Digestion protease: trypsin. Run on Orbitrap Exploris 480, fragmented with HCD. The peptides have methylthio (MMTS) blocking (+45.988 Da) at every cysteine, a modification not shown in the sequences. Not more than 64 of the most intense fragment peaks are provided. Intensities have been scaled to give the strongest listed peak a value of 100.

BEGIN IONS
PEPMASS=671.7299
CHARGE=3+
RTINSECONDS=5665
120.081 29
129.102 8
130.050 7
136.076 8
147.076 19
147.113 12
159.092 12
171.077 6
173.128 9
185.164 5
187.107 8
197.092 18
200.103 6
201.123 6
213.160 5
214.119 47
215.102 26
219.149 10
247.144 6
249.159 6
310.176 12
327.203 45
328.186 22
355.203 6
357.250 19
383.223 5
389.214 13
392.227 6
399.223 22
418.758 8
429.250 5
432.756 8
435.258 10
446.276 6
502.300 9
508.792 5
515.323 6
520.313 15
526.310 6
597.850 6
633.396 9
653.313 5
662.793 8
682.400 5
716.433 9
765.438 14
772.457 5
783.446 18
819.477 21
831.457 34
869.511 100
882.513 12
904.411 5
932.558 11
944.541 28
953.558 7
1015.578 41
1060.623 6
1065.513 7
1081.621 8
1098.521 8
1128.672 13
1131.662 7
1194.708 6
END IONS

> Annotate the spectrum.
147.113 [y(1)], 357.250 [y(3)], 520.313 [y(4)], 633.396 [y(5)], 819.477 [y(6)], 932.558 [y(7)], 1060.623 [y(8)], 1131.662 [y(9)], 526.310 [b(4)], 682.400 [b(6)], 783.446 [b(7)], 392.227 [b(7)^2], 882.513 [b(8)], 953.558 [b(9)], 1081.621 [b(10)], 1194.708 [b(11)], 597.850 [b(11)^2], 129.102 [y(1)-H2O], 502.300 [y(4)-H2O], 765.438 [b(7)-H2O], 383.223 [b(7)-H2O^2], 432.756 [b(8)-H2O^2], 136.076 [imm Y], 159.092 [imm W]

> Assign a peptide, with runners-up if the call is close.
1. RLQQVGTVAQLWIYPIK (high)

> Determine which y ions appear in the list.
y1, y3, y4, y5, y6, y7, y8 and y9.

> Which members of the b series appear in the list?
b4, b6, b7, b8, b9, b10 and b11.

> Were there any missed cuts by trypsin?
Missed sites: 1, after R1.